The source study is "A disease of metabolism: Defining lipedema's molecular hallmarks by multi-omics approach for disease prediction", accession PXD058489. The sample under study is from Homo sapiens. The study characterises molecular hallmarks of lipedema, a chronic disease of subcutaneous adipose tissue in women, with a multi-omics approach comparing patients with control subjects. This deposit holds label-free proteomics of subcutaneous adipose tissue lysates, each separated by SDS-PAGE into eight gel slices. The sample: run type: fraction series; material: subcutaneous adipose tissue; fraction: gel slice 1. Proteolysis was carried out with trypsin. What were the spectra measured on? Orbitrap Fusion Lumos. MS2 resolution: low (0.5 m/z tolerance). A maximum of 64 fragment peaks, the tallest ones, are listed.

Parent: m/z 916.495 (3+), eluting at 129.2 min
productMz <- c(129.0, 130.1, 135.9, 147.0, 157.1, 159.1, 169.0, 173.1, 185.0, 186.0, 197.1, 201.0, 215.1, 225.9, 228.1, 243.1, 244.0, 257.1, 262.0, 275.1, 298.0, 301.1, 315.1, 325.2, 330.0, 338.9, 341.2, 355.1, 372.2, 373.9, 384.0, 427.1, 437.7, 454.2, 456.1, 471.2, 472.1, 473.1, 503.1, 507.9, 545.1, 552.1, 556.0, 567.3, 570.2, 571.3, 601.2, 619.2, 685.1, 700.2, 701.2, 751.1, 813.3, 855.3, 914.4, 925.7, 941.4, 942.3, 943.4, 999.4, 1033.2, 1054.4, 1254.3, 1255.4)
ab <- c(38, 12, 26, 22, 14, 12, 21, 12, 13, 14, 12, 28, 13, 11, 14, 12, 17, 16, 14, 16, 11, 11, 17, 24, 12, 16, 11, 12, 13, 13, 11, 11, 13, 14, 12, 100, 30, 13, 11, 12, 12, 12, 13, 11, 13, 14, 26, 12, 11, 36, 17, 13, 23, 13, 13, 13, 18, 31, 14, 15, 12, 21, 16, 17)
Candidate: SRDIEVLEGM(+15.99)SLFAELSGNLVPVKK (0.99)
Modifications: oxidation on M10 | Molecular formula: C121H203N31O39S | Explained intensity: 41% | Protein match: Ankyrin-1 (ANK1, P16157) | Protein positions: 1282-1306 | Stretches of unproven order: S1-R2, D3-E5, M10-E15, S17-N19, P22-V23
Ions assigned: 471.2 = y4, 129.0 = y1-H2O, 700.2 = b6, 942.3 = b8, 601.2 = b5, 813.3 = b7, 147.0 = y1, 1054.4 = y10, 941.4 = y9, 244.0 = b2, 275.1 = y2, 999.4 = b9, 943.4 = b8 iso1, 454.2 = y4-NH3 or b4-H2O, 914.4 = a8, 570.2 = y5, 1033.2 = b19^2, 225.9 = b2-H2O, 301.1 = b5^2